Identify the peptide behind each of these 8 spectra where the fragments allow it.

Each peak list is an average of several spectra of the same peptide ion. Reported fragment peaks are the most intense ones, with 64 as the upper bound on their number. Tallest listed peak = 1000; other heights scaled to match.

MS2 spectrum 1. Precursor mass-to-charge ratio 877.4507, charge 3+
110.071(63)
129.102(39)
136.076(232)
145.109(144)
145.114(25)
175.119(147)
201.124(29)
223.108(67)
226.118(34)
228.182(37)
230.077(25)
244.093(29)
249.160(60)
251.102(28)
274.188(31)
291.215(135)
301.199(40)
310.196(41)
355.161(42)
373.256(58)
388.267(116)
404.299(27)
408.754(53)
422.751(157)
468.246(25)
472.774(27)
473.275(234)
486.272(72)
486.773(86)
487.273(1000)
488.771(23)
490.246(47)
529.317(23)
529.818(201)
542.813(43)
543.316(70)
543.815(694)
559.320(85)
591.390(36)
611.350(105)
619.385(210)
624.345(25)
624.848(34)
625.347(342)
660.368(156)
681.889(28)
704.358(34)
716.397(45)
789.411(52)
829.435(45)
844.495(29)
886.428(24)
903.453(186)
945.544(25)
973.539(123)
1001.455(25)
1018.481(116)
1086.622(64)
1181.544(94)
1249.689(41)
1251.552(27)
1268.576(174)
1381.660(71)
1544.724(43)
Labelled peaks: [(136.076, "immonium Y"), (145.109, "intact tag"), (175.119, "y1+"), (201.124, "internal IS"), (223.108, "internal SY-CO"), (226.118, "internal PQ"), (230.077, "internal DN"), (244.093, "internal NE"), (251.102, "internal SY"), (274.188, "y2+"), (310.196, "b3++"), (355.161, "internal PQE"), (373.256, "y3+"), (422.751, "b5++"), (468.246, "internal PQEI"), (487.273, "b6++"), (543.815, "b7++"), (559.320, "y5+"), (591.390, "a3+"), (619.385, "b3+"), (625.347, "b8++"), (660.368, "y6+"), (681.889, "b9++"), (716.397, "b10-H2O++"), (789.411, "y7+"), (844.495, "b5+"), (886.428, "y8-NH3+"), (903.453, "y8+"), (945.544, "a6+"), (973.539, "b6+"), (1001.455, "y9-NH3+"), (1018.481, "y9+"), (1086.622, "b7+"), (1181.544, "y10+"), (1249.689, "b8+"), (1251.552, "y11-NH3+"), (1268.576, "y11+"), (1381.660, "y12+"), (1544.724, "y13+")]
ID: [iTRAQ4plex]-MAK[iTRAQ4plex]PQEIYISYDNETGEVVR [0.99]
Modifications: an iTRAQ 4-plex tag on the N-terminus and an iTRAQ 4-plex tag on K3 | Chemical formula: C110[13C]6H184N28[15N]2O37S | Calculated mass: 2629.3301 Da | Explained intensity: 74% | Cleavages seen: 15 of 19

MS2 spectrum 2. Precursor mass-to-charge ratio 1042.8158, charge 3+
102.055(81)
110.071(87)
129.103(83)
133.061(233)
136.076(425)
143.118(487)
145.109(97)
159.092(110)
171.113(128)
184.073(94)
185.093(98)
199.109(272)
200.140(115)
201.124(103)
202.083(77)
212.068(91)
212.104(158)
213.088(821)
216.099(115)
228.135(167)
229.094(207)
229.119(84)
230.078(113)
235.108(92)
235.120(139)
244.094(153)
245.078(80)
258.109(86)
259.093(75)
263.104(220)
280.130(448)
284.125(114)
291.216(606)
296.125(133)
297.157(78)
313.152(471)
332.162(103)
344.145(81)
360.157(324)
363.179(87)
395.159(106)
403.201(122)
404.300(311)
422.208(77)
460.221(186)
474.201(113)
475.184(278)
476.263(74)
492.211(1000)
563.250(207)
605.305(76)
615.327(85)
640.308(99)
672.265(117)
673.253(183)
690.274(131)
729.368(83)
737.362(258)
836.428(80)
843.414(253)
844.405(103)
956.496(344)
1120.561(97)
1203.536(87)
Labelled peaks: [(102.055, "immonium E"), (136.076, "immonium Y"), (145.109, "intact tag"), (291.216, "y1+"), (404.300, "y2+"), (615.327, "b4+"), (729.368, "b5+"), (843.414, "b6+"), (844.405, "b6+ iso1"), (956.496, "b7+")]
ID: [iTRAQ4plex]-LNENNNLY[Phospho]LNC[Carbamidomethyl]LSDSYDENNVIK[iTRAQ4plex] [0.40]; else [iTRAQ4plex]-LNENNNLYLNC[Carbamidomethyl]LS[Phospho]DSYDENNVIK[iTRAQ4plex] [0.20]; else [iTRAQ4plex]-LNENNNLYLNC[Carbamidomethyl]LSDS[Phospho]YDENNVIK[iTRAQ4plex] [0.15]; else [iTRAQ4plex]-LNENNNLYLNC[Carbamidomethyl]LSDSY[Phospho]DENNVIK[iTRAQ4plex] [0.10]
The fragments leave the site open.

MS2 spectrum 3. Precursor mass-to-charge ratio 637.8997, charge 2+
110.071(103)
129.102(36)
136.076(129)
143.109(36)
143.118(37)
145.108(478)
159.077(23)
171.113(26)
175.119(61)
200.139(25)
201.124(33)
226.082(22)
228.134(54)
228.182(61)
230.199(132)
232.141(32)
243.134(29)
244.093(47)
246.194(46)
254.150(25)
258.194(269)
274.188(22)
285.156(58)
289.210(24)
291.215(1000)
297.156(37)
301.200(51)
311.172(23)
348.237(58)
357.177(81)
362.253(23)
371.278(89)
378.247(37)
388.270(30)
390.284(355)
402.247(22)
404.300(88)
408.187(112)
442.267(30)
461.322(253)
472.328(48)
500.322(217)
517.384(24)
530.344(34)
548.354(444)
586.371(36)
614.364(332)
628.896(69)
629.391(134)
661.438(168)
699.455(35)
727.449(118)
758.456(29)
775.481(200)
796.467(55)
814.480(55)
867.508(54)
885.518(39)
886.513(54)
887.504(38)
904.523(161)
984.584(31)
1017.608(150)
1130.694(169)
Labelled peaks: [(143.118, "internal AV-CO"), (145.108, "intact tag"), (159.077, "internal SA"), (171.113, "internal AV"), (200.139, "internal NL-CO"), (201.124, "internal LS"), (226.082, "internal EN-H2O"), (228.134, "internal NL"), (230.199, "a1+"), (243.134, "internal LE"), (244.093, "internal EN"), (258.194, "b1+"), (274.188, "y1-NH3+"), (291.215, "y1+"), (357.177, "internal LEN"), (371.278, "b2+"), (390.284, "y2+"), (461.322, "y3+"), (472.328, "a3+"), (500.322, "b3+"), (530.344, "y4-H2O+"), (548.354, "y4+"), (586.371, "a4+"), (614.364, "b4+"), (628.896, "precursor-H2O++"), (629.391, "precursor-NH3++"), (661.438, "y5+"), (699.455, "a5+"), (727.449, "b5+"), (758.456, "y6-NH3+"), (775.481, "y6+"), (796.467, "b6-H2O+"), (814.480, "b6+"), (867.508, "b7-H2O+"), (885.518, "b7+"), (886.513, "y7-H2O+"), (887.504, "y7-NH3+"), (904.523, "y7+"), (984.584, "b8+"), (1017.608, "y8+")]
ID: [iTRAQ4plex]-LLENLSAVK[iTRAQ4plex] [0.99]
Modifications: an iTRAQ 4-plex tag on the N-terminus and an iTRAQ 4-plex tag on K9 | Chemical formula: C52[13C]6H103N13[15N]2O16 | Calculated mass: 1273.7849 Da | Explained intensity: 81% | Cleavages seen: 8 of 8

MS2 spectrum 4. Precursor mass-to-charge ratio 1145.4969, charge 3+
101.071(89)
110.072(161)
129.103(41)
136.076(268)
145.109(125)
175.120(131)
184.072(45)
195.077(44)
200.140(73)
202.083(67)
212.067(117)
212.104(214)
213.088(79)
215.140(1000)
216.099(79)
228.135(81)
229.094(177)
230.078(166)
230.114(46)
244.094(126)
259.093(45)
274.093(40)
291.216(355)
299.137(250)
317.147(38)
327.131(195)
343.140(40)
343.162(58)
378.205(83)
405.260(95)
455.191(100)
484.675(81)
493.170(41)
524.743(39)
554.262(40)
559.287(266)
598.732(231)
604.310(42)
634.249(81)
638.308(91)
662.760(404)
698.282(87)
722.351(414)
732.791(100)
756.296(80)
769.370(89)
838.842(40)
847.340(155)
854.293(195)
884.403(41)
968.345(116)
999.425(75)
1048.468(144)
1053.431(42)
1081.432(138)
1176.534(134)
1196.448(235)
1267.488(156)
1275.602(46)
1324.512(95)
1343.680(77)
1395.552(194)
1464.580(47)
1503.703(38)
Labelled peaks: [(101.071, "immonium Q"), (110.072, "immonium H"), (136.076, "immonium Y"), (145.109, "intact tag"), (175.120, "y1+"), (327.131, "internal PND"), (343.162, "internal DQV"), (455.191, "internal PNDQ"), (554.262, "internal PNDQV"), (559.287, "b4+"), (638.308, "y5-NH3+"), (722.351, "b5+"), (769.370, "y6+"), (884.403, "y7+"), (999.425, "y8+"), (1048.468, "b8+"), (1176.534, "b9+"), (1275.602, "b10+"), (1503.703, "b12+")]
ID: [iTRAQ4plex]-LEGDYPNDQVIDNVPNDDYDDDNNQTHR [0.90]
Modifications: an iTRAQ 4-plex tag on the N-terminus | Chemical formula: C139[13C]3H208N41[15N]O58 | Calculated mass: 3433.4689 Da | Explained intensity: 30% | Cleavages seen: 10 of 27

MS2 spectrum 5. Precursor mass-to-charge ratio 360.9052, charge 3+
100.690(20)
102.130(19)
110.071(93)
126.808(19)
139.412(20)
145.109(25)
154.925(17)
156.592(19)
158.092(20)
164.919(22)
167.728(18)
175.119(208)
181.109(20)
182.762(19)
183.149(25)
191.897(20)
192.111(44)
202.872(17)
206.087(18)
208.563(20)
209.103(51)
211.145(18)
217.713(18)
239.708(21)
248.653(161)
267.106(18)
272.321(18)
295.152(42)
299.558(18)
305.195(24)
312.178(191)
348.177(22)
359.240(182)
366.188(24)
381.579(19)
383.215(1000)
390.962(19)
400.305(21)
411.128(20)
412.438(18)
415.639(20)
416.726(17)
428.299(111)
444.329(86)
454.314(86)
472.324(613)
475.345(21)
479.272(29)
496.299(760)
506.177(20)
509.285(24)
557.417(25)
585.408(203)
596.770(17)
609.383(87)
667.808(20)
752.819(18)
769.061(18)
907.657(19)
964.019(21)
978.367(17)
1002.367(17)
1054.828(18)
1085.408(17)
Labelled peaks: [(110.071, "immonium H"), (145.109, "intact tag"), (156.592, "y2++"), (158.092, "y1-NH3+"), (175.119, "y1+"), (181.109, "internal AH-CO"), (192.111, "y3++"), (209.103, "internal AH"), (248.653, "y4++"), (295.152, "y2-NH3+"), (305.195, "y5++"), (312.178, "y2+"), (359.240, "b2+"), (366.188, "y3-NH3+"), (383.215, "y3+"), (444.329, "a3+"), (454.314, "b3-H2O+"), (472.324, "b3+"), (479.272, "y4-NH3+"), (496.299, "y4+"), (557.417, "a4+"), (585.408, "b4+"), (609.383, "y5+")]
ID: [iTRAQ4plex]-ITIIIAHR [0.99]
Modifications: an iTRAQ 4-plex tag on the N-terminus | Chemical formula: C47[13C]3H89N14[15N]O11 | Calculated mass: 1079.6937 Da | Explained intensity: 82% | Cleavages seen: 6 of 7 | Protein match: Multidrug resistance protein 1 (PF3D7_0523000, Q7K6A5)

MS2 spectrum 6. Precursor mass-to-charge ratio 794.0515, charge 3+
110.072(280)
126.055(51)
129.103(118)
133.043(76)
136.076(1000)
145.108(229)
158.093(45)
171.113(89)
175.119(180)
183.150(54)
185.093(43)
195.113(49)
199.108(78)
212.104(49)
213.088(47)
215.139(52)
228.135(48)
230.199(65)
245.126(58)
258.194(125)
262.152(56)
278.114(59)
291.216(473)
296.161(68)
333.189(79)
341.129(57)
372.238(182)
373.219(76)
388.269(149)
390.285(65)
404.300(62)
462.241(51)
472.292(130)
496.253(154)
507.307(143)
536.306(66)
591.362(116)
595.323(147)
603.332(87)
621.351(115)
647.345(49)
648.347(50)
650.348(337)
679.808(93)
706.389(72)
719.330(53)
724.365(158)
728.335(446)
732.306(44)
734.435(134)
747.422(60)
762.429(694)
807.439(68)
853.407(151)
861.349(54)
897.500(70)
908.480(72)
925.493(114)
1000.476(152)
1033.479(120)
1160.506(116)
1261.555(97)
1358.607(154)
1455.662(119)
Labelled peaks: [(133.043, "immonium C(cam)"), (136.076, "immonium Y"), (145.108, "intact tag"), (158.093, "y1-NH3+"), (171.113, "internal PT-CO"), (175.119, "y1+"), (195.113, "internal PP"), (199.108, "internal PT"), (228.135, "internal NL"), (230.199, "a1+"), (245.126, "y2-NH3+"), (258.194, "b1+"), (262.152, "y2+"), (278.114, "internal NY"), (296.161, "internal PPT"), (333.189, "y3+"), (372.238, "b2+"), (496.253, "y4+"), (507.307, "a3+"), (595.323, "y5+"), (679.808, "y11++"), (719.330, "y12-H2O++"), (724.365, "y6+"), (728.335, "y12++"), (732.306, "internal PPTC[Carbamidomethyl]FE"), (734.435, "a5+"), (762.429, "b5+"), (853.407, "y7+"), (897.500, "a6+"), (925.493, "b6+"), (1000.476, "y8+"), (1160.506, "y9+"), (1261.555, "y10+"), (1358.607, "y11+"), (1455.662, "y12+")]
ID: [iTRAQ4plex]-LNYNLYPPTC[Carbamidomethyl]FEEVYASR [0.99]
Modifications: an iTRAQ 4-plex tag on the N-terminus and carbamidomethylation on C10 | Chemical formula: C106[13C]3H158N25[15N]O32S | Calculated mass: 2379.1327 Da | Explained intensity: 65% | Cleavages seen: 15 of 17 | Protein match: Merozoite surface protein P12 (PF12, C6KSX0)

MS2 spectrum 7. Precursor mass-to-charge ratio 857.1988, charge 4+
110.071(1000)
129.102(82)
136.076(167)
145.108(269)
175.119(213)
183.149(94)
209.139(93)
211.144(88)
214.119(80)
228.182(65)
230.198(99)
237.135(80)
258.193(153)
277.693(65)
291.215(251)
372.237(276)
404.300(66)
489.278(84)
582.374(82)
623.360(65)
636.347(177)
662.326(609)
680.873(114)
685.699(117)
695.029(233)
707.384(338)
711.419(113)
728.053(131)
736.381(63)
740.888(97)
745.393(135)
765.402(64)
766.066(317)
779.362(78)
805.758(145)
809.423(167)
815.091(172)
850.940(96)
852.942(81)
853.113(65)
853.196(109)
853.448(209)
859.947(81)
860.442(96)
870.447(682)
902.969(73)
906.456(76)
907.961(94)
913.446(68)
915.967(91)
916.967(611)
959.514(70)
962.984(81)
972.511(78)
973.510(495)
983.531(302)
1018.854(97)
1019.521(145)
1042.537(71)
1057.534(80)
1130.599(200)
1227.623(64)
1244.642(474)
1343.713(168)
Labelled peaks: [(110.071, "immonium H"), (136.076, "immonium Y"), (145.108, "intact tag"), (175.119, "y1+"), (183.149, "internal PI-CO"), (209.139, "internal HV-CO"), (211.144, "internal PI"), (214.119, "internal VN"), (230.198, "a1+"), (237.135, "internal HV"), (258.193, "b1+"), (372.237, "b2+"), (489.278, "y4+"), (582.374, "b4+"), (623.360, "b8++"), (636.347, "y5+"), (680.873, "b9++"), (695.029, "b15+++"), (707.384, "y6+"), (711.419, "b5+"), (728.053, "b16+++"), (736.381, "b10-H2O++"), (740.888, "y12++"), (745.393, "b10++"), (766.066, "b17+++"), (809.423, "b11++"), (815.091, "b18+++"), (850.940, "b12-H2O++"), (852.942, "precursor-NH3++++"), (853.196, "precursor-NH3++++ iso1"), (853.448, "precursor-NH3++++ iso2"), (859.947, "b12++"), (860.442, "b12++ iso1"), (870.447, "y7+"), (907.961, "b13-H2O++"), (916.967, "b13++"), (973.510, "b7+"), (983.531, "y8+"), (1018.854, "y24+++"), (1130.599, "y9+"), (1227.623, "y10-NH3+"), (1244.642, "y10+"), (1343.713, "y11+")]
ID: [iTRAQ4plex]-INPIEFDK[iTRAQ4plex]DEQTNLHVNFIYAFSNLR [0.99]
Modifications: an iTRAQ 4-plex tag on the N-terminus and an iTRAQ 4-plex tag on K8 | Chemical formula: C151[13C]6H237N39[15N]2O45 | Calculated mass: 3424.7659 Da | Explained intensity: 78% | Cleavages seen: 21 of 25

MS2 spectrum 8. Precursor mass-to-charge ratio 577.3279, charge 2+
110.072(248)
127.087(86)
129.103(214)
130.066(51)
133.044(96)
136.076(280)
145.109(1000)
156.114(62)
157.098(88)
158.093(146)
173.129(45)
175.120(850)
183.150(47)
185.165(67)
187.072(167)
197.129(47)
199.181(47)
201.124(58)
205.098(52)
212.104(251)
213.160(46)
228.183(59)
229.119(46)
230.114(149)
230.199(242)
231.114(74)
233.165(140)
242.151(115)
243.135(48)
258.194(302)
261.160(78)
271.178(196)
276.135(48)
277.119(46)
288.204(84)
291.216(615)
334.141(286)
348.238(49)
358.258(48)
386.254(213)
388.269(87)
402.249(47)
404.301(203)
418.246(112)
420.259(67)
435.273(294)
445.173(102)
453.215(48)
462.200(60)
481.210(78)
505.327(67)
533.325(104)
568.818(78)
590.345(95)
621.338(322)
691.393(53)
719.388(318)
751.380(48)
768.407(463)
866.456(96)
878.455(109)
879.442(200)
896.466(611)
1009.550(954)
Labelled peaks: [(145.109, "intact tag"), (158.093, "y1-NH3+"), (175.120, "y1+"), (187.072, "internal GE"), (205.098, "internal FG"), (230.199, "a1+"), (233.165, "internal FI-CO"), (258.194, "b1+"), (261.160, "internal FI"), (271.178, "y2-NH3+"), (276.135, "internal QF"), (277.119, "internal EF"), (288.204, "y2+"), (334.141, "internal FGE"), (358.258, "a2+"), (386.254, "b2+"), (418.246, "y3-NH3+"), (435.273, "y3+"), (462.200, "internal QFGE"), (481.210, "internal FGEF"), (505.327, "a3+"), (533.325, "b3+"), (568.818, "precursor-NH3++"), (590.345, "b4+"), (621.338, "y5+"), (691.393, "a5+"), (719.388, "b5+"), (751.380, "y6-NH3+"), (768.407, "y6+"), (866.456, "b6+"), (878.455, "y7-H2O+"), (879.442, "y7-NH3+"), (896.466, "y7+")]
ID: [iTRAQ4plex]-LQFGEFIR [0.99]
Modifications: an iTRAQ 4-plex tag on the N-terminus | Chemical formula: C52[13C]3H84N13[15N]O13 | Calculated mass: 1152.6413 Da | Explained intensity: 61% | Cleavages seen: 7 of 7

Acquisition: Source species: Plasmodium falciparum. MS2 fragmentation method: HCD.